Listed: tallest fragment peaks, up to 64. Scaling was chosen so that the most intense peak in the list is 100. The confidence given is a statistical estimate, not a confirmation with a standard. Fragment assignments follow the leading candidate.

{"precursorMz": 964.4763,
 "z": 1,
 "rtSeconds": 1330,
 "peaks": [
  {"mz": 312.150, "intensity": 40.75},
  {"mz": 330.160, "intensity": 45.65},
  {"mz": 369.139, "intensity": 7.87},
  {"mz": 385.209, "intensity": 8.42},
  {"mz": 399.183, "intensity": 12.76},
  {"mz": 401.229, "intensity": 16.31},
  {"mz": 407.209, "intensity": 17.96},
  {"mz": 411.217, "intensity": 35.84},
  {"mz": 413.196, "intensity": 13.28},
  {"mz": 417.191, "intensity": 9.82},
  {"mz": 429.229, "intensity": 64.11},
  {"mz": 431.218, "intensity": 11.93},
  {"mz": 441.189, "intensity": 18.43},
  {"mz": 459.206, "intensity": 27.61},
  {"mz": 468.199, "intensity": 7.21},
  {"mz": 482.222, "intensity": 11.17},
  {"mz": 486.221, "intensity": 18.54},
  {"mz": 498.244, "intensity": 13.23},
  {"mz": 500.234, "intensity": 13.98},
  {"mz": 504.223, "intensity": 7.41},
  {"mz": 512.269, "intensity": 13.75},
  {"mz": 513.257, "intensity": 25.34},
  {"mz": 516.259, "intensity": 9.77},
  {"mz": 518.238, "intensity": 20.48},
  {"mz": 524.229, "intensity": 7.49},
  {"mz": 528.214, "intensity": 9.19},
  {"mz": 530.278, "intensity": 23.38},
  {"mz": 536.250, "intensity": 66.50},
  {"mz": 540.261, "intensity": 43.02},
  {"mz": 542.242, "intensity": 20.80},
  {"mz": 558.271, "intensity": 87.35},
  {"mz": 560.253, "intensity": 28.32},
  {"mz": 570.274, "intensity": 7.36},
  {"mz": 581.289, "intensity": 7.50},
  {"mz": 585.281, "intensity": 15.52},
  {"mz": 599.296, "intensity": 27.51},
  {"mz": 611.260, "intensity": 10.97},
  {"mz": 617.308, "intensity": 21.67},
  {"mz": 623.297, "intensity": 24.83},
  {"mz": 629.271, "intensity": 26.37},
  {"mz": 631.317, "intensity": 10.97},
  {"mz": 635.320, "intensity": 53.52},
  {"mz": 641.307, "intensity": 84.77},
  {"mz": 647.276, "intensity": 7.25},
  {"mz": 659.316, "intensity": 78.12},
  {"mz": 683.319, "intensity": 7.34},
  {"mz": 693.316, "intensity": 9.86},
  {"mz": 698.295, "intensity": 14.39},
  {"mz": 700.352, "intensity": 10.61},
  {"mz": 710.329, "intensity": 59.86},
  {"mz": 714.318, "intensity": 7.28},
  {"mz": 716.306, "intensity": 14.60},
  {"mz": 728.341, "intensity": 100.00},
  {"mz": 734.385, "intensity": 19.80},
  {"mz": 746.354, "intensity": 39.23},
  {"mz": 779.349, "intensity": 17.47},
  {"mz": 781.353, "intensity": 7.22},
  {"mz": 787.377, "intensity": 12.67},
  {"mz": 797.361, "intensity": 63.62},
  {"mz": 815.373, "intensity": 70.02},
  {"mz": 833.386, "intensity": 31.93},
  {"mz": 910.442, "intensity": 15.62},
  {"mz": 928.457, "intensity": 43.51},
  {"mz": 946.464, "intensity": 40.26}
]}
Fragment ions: 407.21 (y4), 536.25 (y5), 635.32 (y6), 734.39 (y7), 330.16 (b3), 429.23 (b4), 558.27 (b5), 659.32 (b6), 746.35 (b7), 833.39 (b8), 518.24 (y5-H2O), 617.31 (y6-H2O), 411.22 (b4-H2O), 540.26 (b5-H2O), 641.31 (b6-H2O), 728.34 (b7-H2O), 815.37 (b8-H2O), 401.23 (a4), 530.28 (a5), 631.32 (a6), 946.46 (p-H2O), 417.19 (int VETS)
Top hit: ETVVETSSL - firm
Modifications: none
Formula: C40H69N9O18
Mass error: -7.3 ppm
Intensity explained: 57%
Protein match: 116 kDa U5 small nuclear ribonucleoprotein component (EFTUD2, Q15029)
Protein positions: 664-672
Taxon: Homo sapiens
Measured neutral mass: 963.469 Da

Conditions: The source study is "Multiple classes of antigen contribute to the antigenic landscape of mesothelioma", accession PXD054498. Source organism: Homo sapiens. Conditions of this sample: material: pleural effusion cells; clinical group: epithelioid malignant pleural mesothelioma; extract: HLA class I peptides (W6/32 immunoprecipitation). Digestion protocol: none (no protease). Spectrometer: Bruker Daltonics timsTOF series.